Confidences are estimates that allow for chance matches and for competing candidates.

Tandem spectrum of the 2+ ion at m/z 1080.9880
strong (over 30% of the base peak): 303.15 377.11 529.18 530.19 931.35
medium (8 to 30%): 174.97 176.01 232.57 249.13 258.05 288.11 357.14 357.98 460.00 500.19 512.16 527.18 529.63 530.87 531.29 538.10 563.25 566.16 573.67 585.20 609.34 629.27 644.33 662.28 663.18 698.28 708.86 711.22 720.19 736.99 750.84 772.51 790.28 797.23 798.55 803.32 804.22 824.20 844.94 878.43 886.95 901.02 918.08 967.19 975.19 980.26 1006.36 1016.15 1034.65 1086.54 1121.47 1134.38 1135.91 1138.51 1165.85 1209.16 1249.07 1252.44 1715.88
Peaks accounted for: 174.97: y1 +R, 303.15: y2 +Q, 529.18: y4 +PE, 644.33: y5 +D, 878.43: y7 +FS, 1006.36: y9 +GA, 249.13: b2 +FT, 512.16: y4-NH3, 931.35: y8-H2O, 288.11: b3-H2O, 1138.51: b10-NH3, 377.11: a4
First choice: FTGVVYNEMNGAFSDPEQR
Confidence: 0.90
Modified residues: none; Molecular formula: C94H137N25O32S; Mass error: +1.5 ppm; Share of listed intensity explained: 33%; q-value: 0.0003; Species: Trichodesmium erythraeum; Measured neutral mass: 2159.961 Da

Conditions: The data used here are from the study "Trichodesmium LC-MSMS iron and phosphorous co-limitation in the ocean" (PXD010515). Biological source: Trichodesmium erythraeum IMS101. Experimental condition: strain: IMS101. Protease: trypsin. Spectrometer: Orbitrap Fusion. Fragment m/z values are accurate only to about 0.5.